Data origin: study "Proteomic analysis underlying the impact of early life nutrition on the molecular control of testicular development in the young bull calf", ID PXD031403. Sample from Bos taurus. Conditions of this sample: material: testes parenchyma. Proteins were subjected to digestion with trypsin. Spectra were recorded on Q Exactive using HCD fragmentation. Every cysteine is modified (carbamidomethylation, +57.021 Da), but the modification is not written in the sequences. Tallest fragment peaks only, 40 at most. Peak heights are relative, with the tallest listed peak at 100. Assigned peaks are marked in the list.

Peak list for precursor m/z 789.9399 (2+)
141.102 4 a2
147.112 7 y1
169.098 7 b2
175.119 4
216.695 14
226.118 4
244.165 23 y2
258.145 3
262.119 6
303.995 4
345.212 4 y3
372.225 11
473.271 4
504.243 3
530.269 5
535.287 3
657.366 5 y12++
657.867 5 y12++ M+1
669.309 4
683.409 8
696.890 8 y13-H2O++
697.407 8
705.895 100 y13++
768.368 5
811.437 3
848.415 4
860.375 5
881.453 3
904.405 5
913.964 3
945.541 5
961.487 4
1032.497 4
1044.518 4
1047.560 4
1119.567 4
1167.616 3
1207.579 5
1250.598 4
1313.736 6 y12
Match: PAPPSQTDITLLTPK [65%]